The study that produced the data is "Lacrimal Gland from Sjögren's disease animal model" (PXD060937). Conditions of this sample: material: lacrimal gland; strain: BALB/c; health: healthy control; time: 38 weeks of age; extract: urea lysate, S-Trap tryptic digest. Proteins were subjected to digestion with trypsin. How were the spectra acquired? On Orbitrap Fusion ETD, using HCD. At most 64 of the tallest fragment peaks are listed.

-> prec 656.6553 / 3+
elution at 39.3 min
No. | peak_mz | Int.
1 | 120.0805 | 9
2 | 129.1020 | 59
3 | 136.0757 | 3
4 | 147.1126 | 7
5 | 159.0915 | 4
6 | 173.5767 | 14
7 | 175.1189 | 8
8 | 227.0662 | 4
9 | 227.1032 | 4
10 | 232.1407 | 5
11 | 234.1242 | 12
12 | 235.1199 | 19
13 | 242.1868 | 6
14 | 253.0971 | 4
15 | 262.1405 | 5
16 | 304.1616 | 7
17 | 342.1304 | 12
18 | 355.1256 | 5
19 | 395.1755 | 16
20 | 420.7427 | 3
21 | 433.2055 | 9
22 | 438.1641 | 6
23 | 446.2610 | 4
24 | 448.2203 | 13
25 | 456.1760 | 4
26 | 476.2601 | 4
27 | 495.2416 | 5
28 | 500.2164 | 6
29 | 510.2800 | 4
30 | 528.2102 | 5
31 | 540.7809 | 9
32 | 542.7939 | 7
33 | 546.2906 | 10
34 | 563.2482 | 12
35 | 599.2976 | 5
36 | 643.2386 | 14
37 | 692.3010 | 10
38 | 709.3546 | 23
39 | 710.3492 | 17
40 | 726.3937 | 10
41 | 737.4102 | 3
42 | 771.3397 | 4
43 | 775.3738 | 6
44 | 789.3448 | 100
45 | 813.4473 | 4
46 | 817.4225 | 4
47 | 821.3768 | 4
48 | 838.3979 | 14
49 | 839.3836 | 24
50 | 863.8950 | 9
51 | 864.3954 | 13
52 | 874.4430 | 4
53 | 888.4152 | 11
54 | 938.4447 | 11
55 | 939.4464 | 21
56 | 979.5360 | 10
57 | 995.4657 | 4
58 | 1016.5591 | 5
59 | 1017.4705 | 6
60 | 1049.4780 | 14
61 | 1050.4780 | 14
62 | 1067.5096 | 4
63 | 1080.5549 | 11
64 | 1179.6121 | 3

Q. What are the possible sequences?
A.
  IKPHLM(+15.99)SQEVPEDWDK 99%

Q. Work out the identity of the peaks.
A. y1-H2O 129.1020, y1 147.1126, Imm-W 159.0915, b2 242.1868, y2 262.1405, PED internal 342.1304, y6++ 395.1755, y3 448.2203, b8++ 476.2601, PHLM(+15.99) internal 495.2416, PEDW internal 528.2102, b9++ 540.7809, y4 563.2482, PEDWD internal 643.2386, y6-H2O 771.3397, y6 789.3448, y14++ 863.8950, y14++ isotope 864.3954, y7 888.4152, b9-CH4SO 1016.5591, b9 1080.5549
Looks chimeric with: EDQTEYLEER, 2+, precursor 656.29. Ions: y1 175.1189, y2 304.1616, y3 433.2055, y4 546.2906, y5 709.3546, y6 838.3979, y7 939.4464, y8 1067.5096